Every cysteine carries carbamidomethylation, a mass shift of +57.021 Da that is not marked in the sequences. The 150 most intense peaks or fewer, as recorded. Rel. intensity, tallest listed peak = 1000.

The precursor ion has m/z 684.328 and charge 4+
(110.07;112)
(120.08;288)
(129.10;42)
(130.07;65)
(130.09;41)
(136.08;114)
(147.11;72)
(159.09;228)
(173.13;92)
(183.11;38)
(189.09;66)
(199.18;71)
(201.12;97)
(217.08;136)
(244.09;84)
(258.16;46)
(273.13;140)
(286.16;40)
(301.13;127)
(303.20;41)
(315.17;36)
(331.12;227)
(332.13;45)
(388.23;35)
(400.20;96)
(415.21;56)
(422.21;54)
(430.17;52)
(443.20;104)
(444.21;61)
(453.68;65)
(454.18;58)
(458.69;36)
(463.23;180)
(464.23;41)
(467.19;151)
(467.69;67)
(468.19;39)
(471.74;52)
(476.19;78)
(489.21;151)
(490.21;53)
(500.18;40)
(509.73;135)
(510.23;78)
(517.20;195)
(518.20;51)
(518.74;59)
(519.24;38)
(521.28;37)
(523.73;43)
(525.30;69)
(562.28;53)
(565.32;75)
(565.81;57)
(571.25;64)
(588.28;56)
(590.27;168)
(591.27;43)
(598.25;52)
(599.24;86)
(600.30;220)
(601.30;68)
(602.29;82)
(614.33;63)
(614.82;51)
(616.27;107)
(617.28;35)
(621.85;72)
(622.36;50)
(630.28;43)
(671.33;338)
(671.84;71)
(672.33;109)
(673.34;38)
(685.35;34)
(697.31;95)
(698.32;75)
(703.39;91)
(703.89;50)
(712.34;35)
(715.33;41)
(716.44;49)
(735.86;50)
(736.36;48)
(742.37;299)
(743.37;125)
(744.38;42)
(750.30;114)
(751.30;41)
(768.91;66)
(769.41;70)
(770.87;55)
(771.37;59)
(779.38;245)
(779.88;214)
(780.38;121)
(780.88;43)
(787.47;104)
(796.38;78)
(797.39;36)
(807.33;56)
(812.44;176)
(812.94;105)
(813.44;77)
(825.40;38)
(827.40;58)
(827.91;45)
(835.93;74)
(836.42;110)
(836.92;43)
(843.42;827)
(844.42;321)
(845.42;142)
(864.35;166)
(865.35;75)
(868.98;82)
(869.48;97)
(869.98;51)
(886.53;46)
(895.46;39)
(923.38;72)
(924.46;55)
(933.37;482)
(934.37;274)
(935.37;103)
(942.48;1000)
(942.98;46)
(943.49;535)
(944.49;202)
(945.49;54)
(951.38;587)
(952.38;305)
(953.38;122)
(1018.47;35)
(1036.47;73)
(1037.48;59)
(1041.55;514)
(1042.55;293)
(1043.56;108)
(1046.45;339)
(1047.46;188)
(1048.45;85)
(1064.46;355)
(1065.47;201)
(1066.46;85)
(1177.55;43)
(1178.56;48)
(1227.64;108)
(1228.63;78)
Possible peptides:
* TGFHFCGGSLISENWVVTAAHCGVK 0.99
Chemical formula: C121H180N34O35S2
Explained intensity: 79%
From protein: Chymotrypsinogen B (Ctrb1, Q9CR35)
Observed mass: 2733.283 Da
Order taken from the database: T1-H4, G23-V24
Annotated peaks: y1 at 147.11, y3 at 303.20, y4 at 463.23, y5 at 600.30, y6 at 671.33, y7 at 742.37, y8 at 843.42, y8²⁺ at 422.21, y9 at 942.48, y9²⁺ at 471.74, y10 at 1041.55, y10²⁺ at 521.28, y11 at 1227.64, y13²⁺ at 735.86, y14²⁺ at 779.38, y15²⁺ at 835.93, b4 at 443.20, b5 at 590.27, b6 at 750.30, b7 at 807.33, b8 at 864.35, b9 at 951.38, b9²⁺ at 476.19, b10 at 1064.46, b11 at 1177.55, b13²⁺ at 697.31, y1-H2O at 129.10, y1-NH3 at 130.09, y8-H2O at 825.40, y14-NH3²⁺ at 770.87, y15-NH3²⁺ at 827.40, b9-H2O at 933.37, b9-H2O²⁺ at 467.19, b10-H2O at 1046.45, b10-H2O²⁺ at 523.73, a4 at 415.21, a5 at 562.28, a9 at 923.38, a10 at 1036.47, internal SL-CO at 173.13, internal SL-H2O at 183.11, internal SE-CO at 189.09, internal SL at 201.12, internal SE at 217.08, internal EN at 244.09, internal WV-CO at 258.16, internal NW-CO at 273.13, internal WV at 286.16, internal NW at 301.13, internal GGSL at 315.17, internal SEN at 331.12, internal NWV at 400.20, internal ENW at 430.17, internal ISEN at 444.21, internal SENW at 517.20, Imm-H at 110.07, Imm-F at 120.08, Imm-W at 159.09, internal SEN iso1 at 332.13, y4 iso1 at 464.23, b9-H2O²⁺ iso1 at 467.69, b9-H2O²⁺ iso2 at 468.19, internal SENW iso1 at 518.20, b5 iso1 at 591.27, y5 iso1 at 601.30, y6 iso1 at 672.33, y6 iso2 at 673.34, y13²⁺ iso1 at 736.36, y7 iso1 at 743.37, b6 iso1 at 751.30, y14-NH3²⁺ iso1 at 771.37, y14²⁺ iso1 at 779.88, y14²⁺ iso2 at 780.38, y14²⁺ iso3 at 780.88, y15-NH3²⁺ iso1 at 827.91, y15²⁺ iso1 at 836.42, y15²⁺ iso2 at 836.92, y8 iso1 at 844.42, y8 iso2 at 845.42, b8 iso1 at 865.35, b9-H2O iso1 at 934.37, b9-H2O iso2 at 935.37, y9 iso1 at 943.49, y9 iso2 at 944.49, y9 iso3 at 945.49, b9 iso1 at 952.38, b9 iso2 at 953.38, a10 iso1 at 1037.48, y10 iso1 at 1042.55, y10 iso2 at 1043.56, b10-H2O iso1 at 1047.46, b10-H2O iso2 at 1048.45, b10 iso1 at 1065.47, b10 iso2 at 1066.46, y11 iso1 at 1228.63

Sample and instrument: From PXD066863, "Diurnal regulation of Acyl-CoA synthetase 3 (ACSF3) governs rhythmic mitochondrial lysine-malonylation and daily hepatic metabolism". The sample was prepared from Mus musculus. The study asks how the mitochondrial enzyme ACSF3 drives daily rhythms of protein lysine malonylation and hepatic metabolism. Livers from control shRNA and Acsf3 knockdown mice were collected around the clock, spiked with a common heavy SILAC liver reference, and malonylated peptides were enriched and quantified. The sample: material: liver; genotype: Acsf3 knockdown (sh-Acsf3); time: 21 hour; extract: anti-malonyl-lysine antibody enrichment; spike-in: heavy SILAC liver reference mix. The protease used was trypsin. The spectra come from Orbitrap Exploris 480, and fragmentation was by HCD.